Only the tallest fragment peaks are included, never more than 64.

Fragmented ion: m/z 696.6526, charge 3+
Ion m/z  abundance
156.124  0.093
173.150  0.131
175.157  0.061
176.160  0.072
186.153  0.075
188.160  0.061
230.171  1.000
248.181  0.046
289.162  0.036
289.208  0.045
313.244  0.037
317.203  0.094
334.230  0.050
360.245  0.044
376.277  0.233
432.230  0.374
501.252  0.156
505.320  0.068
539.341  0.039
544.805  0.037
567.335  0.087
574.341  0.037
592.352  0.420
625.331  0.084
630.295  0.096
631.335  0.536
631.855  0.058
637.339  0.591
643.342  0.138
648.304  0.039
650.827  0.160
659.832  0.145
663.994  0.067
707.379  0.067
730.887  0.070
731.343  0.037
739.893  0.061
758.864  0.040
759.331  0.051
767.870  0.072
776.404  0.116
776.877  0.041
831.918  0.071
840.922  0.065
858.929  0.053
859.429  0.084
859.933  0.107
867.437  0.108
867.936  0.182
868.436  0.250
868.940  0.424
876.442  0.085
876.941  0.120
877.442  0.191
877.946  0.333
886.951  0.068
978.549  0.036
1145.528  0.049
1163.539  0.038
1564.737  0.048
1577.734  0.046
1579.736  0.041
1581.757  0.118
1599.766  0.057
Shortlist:
- (+229.16)-SDS(+79.97)EEK(+229.16)S(+79.97)DSEK(+229.16) (prob. 98%)
Theoretical neutral mass: 2086.9317 Da | Matched intensity: 36% | Bonds covered: 6 of 10 | Measured neutral mass: 2086.936 Da
Marked peaks: cleaved tag 230.171, y3 592.352, b2 432.230, y1 376.277, b3-H3PO4 501.252, y5-H3PO4 776.404, b4-H3PO4 630.295, b1 317.203, y6-H3PO4²⁺ 567.335, y2 505.320, y4 707.379, prec-H3PO4³⁺ 663.994, y7-H3PO4²⁺ 631.855, b5-H3PO4 759.331, a1 289.208, y3-H2O 574.341

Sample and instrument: Source organism: Mus musculus.